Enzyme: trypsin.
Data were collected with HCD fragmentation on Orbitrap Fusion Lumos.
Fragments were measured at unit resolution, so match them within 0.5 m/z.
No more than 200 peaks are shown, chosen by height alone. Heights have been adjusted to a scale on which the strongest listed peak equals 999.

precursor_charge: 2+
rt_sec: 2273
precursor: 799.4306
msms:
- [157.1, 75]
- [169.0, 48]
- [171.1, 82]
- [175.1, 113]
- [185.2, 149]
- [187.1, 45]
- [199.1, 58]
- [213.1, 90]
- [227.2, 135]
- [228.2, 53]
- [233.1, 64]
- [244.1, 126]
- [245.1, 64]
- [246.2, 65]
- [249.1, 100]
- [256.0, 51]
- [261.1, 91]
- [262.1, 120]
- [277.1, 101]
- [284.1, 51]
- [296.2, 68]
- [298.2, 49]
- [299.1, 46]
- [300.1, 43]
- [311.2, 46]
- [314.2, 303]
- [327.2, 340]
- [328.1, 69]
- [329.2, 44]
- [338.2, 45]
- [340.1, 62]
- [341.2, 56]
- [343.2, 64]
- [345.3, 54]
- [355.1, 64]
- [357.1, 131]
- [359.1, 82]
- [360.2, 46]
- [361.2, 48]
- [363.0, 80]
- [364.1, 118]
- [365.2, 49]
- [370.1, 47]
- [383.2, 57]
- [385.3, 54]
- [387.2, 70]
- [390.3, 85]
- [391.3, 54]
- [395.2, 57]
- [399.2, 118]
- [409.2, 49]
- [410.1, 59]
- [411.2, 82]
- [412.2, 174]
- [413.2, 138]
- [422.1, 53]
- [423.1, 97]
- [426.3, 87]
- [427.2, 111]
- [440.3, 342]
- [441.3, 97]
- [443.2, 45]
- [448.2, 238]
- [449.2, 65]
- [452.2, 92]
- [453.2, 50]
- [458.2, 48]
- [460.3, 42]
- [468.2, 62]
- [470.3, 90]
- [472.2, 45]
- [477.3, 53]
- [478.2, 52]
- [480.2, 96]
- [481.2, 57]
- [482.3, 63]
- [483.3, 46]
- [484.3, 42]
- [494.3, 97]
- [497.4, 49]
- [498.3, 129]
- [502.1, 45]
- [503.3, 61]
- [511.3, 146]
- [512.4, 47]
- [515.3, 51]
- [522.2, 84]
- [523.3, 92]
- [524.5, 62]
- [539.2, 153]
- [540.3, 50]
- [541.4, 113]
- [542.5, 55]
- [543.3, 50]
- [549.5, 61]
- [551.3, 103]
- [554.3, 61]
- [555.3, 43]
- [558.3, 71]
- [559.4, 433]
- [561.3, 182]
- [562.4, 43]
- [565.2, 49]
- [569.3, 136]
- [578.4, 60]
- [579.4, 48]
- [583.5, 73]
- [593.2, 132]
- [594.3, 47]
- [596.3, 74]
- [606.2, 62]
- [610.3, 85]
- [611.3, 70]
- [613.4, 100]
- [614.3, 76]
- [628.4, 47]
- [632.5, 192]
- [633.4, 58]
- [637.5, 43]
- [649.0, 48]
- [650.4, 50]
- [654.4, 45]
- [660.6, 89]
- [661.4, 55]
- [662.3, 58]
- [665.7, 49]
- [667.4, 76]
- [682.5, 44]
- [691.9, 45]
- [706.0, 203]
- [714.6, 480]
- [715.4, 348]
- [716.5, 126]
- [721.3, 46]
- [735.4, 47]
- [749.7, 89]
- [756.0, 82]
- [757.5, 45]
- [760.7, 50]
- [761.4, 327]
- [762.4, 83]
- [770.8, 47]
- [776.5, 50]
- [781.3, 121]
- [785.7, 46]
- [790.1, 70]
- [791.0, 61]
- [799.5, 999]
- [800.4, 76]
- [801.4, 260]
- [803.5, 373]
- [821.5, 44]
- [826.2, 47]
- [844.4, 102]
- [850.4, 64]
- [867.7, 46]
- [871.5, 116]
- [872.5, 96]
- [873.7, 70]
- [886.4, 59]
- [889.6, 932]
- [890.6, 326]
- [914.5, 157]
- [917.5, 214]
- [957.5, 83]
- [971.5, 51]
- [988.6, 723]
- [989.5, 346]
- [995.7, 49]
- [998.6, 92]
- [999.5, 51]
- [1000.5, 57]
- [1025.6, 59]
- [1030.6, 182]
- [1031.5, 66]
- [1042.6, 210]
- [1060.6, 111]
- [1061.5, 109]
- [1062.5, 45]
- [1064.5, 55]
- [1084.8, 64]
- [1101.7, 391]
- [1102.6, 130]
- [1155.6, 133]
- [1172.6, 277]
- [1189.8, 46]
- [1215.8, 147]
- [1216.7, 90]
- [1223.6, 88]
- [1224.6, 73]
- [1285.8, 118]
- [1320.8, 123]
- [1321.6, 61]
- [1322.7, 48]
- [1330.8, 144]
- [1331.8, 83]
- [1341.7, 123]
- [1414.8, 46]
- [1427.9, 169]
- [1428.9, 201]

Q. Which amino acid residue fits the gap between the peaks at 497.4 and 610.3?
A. Subtraction gives 112.9, which matches the residue mass of leucine or isoleucine (L/I) (113.1).

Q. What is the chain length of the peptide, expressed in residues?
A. It contains 15 residues.

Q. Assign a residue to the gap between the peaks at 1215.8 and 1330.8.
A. The gap equals 115.0 and corresponds to aspartate (D), which has a residue mass of 115.0.

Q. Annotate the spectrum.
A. 171.1 = b2, 175.1 = y1, 262.1 = y2, 343.2 = y3-H2O, 361.2 = y3, 383.2 = b4, 448.2 = y4, 449.2 = y4 iso1, 480.2 = b5-NH3, 497.4 = b5, 561.3 = y5, 562.4 = y5 iso1, 610.3 = b6, 632.5 = y6, 633.4 = y6 iso1, 714.6 = y13²⁺, 761.4 = y7, 762.4 = y7 iso1, 871.5 = y8-H2O, 889.6 = y8, 890.6 = y8 iso1, 971.5 = y9-NH3, 988.6 = y9, 989.5 = y9 iso1, 1101.7 = y10, 1102.6 = y10 iso1, 1215.8 = y11, 1216.7 = y11 iso1, 1330.8 = y12, 1331.8 = y12 iso1, 1427.9 = y13

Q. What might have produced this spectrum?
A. VAPDNLVQEAISVSR
Confidence: almost certain

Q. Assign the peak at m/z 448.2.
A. m/z: 448.2 | Ion: y4 | Description: the last 4 residues (SVSR), charge 1+

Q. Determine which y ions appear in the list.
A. y1, y2, y3, y4, y5, y6, y7, y8, y9, y10, y11, y12 and y13.